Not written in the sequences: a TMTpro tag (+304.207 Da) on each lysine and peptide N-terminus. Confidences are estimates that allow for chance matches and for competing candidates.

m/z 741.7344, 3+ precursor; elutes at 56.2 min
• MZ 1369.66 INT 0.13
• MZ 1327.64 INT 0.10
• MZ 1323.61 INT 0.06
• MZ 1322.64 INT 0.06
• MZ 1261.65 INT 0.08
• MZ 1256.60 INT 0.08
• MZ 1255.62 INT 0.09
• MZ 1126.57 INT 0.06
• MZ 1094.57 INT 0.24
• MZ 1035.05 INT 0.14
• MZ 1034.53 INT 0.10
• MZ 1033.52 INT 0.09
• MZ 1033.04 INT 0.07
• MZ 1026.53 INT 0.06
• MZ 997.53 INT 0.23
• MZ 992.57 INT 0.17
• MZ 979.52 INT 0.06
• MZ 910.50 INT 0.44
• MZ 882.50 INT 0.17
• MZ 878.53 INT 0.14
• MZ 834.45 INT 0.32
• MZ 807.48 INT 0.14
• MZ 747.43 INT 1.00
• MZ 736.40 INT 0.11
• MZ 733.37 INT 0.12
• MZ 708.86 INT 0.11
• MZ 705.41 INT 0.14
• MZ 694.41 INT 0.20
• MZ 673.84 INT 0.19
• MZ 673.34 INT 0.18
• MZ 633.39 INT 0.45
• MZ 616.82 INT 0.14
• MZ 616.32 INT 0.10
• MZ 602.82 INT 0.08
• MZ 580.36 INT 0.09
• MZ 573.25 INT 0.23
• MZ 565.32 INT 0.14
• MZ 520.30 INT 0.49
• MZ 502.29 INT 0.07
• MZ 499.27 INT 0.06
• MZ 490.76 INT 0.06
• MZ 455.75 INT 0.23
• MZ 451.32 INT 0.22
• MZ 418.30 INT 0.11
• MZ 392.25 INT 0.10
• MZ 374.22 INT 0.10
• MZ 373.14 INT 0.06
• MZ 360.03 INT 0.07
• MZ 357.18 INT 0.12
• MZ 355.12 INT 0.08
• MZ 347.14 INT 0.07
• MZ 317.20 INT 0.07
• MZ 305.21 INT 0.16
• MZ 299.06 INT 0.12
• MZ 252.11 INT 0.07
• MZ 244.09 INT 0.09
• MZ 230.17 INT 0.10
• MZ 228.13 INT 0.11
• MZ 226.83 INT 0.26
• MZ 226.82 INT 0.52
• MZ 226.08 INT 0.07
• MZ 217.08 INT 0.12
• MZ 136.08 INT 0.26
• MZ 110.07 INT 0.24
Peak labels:
ion	m/z
y1+	451.32
y2+	580.36
y3+	694.41
y4+	807.48
y5+	878.53
y6+	992.57
y7++	565.32
b1+	418.30
b4+	705.41
b5+	834.45
b7+	1094.57
b8++	616.32
b9++	673.34
b10++	708.86
internal LNE	357.18
imm. H	110.07
imm. Y	136.08
cleaved tag	305.21
b8++ 13C	616.82
b9++ 13C	673.84
Call: LASEEPYHNALNEK, very high
Modifications: only the fixed ones; Elemental formula: C86[13C]14H157N21[15N]4O31; Theoretical neutral mass: 2222.1828 Da; Mass error: -0.7 ppm; Bonds covered: 10 of 13; Residues whose order the peaks leave open: A2-E4, P6-Y7

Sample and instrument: Protease: trypsin. Spectra were acquired on Orbitrap Fusion Lumos.